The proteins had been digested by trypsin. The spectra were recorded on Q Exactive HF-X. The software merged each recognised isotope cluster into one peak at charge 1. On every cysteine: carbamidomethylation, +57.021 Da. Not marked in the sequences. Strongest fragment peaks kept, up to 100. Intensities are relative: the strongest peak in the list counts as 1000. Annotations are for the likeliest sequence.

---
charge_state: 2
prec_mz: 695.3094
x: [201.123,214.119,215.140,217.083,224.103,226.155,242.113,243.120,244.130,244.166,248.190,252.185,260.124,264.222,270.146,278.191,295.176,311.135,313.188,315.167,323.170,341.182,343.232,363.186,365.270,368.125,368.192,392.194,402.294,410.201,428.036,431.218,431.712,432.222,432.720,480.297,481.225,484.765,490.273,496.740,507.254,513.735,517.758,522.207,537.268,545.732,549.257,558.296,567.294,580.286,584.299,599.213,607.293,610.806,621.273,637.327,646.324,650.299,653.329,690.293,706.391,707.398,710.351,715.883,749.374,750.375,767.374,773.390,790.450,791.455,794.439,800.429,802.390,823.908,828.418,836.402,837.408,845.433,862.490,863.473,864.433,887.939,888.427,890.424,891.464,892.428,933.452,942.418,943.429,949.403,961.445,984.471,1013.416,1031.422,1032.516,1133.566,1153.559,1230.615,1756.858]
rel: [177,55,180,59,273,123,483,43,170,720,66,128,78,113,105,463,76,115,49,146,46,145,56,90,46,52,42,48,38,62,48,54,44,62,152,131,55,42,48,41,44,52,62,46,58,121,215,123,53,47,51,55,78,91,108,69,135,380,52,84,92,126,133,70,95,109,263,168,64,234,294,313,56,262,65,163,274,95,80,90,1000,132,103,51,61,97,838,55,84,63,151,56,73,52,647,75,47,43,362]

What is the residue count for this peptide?
Residue count: 13.

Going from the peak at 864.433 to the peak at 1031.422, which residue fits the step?
The observed gap, 166.989, agrees with the residue mass of serine (S) with phosphorylation, 166.998.

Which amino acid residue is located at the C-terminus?
The residue is lysine (K).

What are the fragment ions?
244.166: y2+ +PK | 343.232: y3+ +V | 490.273: y4+ +M[+15.9949] | 653.329: y5+ +Y | 710.351: y6+ +G | 767.374: y7+ +G | 864.433: y8+ +P | 432.720: y8++ | 1031.422: y9+ +S[+79.9663] | 260.124: b3+ +AST | 226.155: y2-H2O+ | 800.429: y8-CH4SO+ | 933.452: y9-H3PO4+ | 1013.416: y9-H2O+ | 1032.516: y10-H3PO4+ | 1133.566: y11-H3PO4+ | 567.294: y11-H3PO4++ | 610.806: y12-H3PO4++ | 242.113: b3-H2O+ | 341.182: b4-H2O+ | 949.403: b10-H3PO4+ | 646.324: precursor-H3PO4++ | 368.125: GYM[+15.9949] internal | 621.273: PGGYM[+15.9949]V internal

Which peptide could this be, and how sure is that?
ASTVS[+79.9663]PGGYM[+15.9949]VPK
Certainty: 99%